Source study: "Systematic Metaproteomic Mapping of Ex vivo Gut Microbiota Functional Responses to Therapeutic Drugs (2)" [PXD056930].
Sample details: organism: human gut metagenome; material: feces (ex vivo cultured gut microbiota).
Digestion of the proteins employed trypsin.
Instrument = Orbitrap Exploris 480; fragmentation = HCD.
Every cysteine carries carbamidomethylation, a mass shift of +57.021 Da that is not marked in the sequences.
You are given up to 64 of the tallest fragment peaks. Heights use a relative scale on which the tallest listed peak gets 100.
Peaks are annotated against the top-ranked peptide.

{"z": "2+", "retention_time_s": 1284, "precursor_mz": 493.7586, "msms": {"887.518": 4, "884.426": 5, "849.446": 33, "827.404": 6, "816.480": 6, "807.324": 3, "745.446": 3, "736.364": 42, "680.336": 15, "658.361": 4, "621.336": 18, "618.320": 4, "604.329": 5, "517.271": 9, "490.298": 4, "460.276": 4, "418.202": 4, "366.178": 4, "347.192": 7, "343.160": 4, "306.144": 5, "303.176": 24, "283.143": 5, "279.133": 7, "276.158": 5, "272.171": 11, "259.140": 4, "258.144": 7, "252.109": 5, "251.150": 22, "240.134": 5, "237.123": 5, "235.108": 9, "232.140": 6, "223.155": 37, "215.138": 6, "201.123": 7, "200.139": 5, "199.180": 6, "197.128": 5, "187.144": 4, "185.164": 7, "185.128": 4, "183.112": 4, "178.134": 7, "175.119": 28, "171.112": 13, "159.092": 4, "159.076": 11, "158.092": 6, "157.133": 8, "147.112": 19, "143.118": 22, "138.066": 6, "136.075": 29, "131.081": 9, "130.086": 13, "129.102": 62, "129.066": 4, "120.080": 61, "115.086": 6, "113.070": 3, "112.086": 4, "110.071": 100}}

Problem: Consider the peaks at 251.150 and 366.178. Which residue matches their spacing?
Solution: The interval measures 115.028 and matches aspartate (D), residue mass 115.027.

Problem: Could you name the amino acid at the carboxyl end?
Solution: Arginine (R)

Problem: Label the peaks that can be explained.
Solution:
mz,ion
110.07,imm(H)
112.09,imm(R-NH3)
158.09,y1-NH3
175.12,y1
223.16,a2
251.15,b2
259.14,y2-NH3
366.18,b3
490.30,y4
621.34,y5
736.36,y6
849.45,y7

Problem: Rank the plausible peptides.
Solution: HLDMTLTR
Confidence: confident, 99%

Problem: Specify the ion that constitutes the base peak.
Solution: At m/z 110.071: imm(H), corresponding to the immonium ion of histidine.